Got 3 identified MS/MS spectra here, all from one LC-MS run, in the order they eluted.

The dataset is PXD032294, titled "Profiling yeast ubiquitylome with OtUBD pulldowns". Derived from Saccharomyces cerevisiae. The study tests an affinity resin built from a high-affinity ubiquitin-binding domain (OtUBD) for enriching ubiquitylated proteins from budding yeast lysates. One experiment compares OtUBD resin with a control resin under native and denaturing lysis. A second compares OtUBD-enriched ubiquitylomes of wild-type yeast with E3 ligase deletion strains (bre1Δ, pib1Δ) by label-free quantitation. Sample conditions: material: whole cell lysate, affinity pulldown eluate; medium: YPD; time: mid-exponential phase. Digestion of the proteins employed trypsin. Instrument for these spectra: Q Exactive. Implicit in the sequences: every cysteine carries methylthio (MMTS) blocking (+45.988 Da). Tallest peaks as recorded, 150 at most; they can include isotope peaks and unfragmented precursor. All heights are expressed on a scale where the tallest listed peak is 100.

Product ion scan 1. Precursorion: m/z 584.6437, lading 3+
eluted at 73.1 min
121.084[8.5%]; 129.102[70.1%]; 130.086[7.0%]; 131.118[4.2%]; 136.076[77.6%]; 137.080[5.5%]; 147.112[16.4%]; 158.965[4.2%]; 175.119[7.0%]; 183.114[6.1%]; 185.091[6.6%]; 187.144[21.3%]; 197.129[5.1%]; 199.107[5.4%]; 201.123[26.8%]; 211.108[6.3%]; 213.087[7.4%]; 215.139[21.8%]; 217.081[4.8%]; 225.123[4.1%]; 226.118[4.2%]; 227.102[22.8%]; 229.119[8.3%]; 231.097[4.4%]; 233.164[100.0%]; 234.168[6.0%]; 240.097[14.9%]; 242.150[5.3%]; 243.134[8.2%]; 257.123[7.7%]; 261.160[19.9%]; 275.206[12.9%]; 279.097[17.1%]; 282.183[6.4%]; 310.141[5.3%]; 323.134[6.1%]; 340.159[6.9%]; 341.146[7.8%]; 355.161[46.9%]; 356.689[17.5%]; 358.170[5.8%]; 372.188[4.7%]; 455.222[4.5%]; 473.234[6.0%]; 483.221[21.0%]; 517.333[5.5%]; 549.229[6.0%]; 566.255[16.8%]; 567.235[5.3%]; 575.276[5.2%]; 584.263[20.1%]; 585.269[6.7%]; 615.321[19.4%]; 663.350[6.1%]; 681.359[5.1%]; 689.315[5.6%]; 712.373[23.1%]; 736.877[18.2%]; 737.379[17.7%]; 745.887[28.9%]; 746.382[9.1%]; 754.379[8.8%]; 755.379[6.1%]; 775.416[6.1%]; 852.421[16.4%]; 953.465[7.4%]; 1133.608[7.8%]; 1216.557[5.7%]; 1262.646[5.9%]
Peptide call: FIEVETEKEELEKK at M+1
Certainty: confident, 99%
Other candidates: -
Marked peaks: 147.11 = y1 | 275.21 = y2 | 517.33 = y4 | 775.42 = y6 | 1133.61 = y9 | 1262.65 = y10 | 681.36 = y11++ | 745.89 = y12++ | 261.16 = b2 | 129.10 = y1-H2O | 130.09 = y1-NH3 | 736.88 = y12-H2O++ | 372.19 = b3-H2O | 1216.56 = b10-H2O | 233.16 = a2 | 234.17 = a2 iso1 | 737.38 = y12-H2O++ iso1 | 746.38 = y12++ iso1

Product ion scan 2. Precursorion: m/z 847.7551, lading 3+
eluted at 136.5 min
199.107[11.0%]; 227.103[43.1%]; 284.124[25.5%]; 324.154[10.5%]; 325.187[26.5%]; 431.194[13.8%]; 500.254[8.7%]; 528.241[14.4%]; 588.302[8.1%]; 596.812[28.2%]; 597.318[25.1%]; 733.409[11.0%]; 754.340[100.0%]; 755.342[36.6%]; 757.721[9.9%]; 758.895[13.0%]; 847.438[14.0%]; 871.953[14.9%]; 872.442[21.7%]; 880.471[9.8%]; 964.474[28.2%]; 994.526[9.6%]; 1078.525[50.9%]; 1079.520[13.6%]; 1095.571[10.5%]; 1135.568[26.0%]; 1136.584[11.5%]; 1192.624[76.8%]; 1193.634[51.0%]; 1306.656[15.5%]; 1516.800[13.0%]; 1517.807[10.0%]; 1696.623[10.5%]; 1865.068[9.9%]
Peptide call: AAEPPEGFPEPLNPTNFKEELSK
Certainty: probable, 90%
Other candidates: -
Marked peaks: 733.41 = y6 | 880.47 = y7 | 994.53 = y8 | 1095.57 = y9 | 1192.62 = y10 | 596.81 = y10++ | 1306.66 = y11 | 1516.80 = y13 | 758.90 = y13++ | 871.95 = y15++ | 1135.57 = y20++ | 1078.53 = y9-NH3 | 588.30 = y10-NH3++ | 199.11 = int(PT) | 227.10 = int(EP) | 284.12 = int(PEG) | 324.15 = int(EPP) | 325.19 = int(PLN) | 431.19 = int(PEGF) | 597.32 = y10++ iso1 | 1079.52 = y9-NH3 iso1 | 1193.63 = y10 iso1 | 1517.81 = y13 iso1

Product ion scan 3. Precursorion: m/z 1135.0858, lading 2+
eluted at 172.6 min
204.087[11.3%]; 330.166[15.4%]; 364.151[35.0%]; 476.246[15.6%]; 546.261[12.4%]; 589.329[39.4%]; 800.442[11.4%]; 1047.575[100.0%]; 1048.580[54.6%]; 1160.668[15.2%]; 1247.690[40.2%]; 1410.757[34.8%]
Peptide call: ITDFFSFYSLPFTILNNTK at M+1
Certainty: probable, 90%
Other candidates: -
Marked peaks: 476.25 = y4 | 589.33 = y5 | 1047.58 = y9 | 1160.67 = y10 | 1247.69 = y11 | 1410.76 = y12 | 330.17 = b3 | 364.15 = int(TDF) | 1048.58 = y9 iso1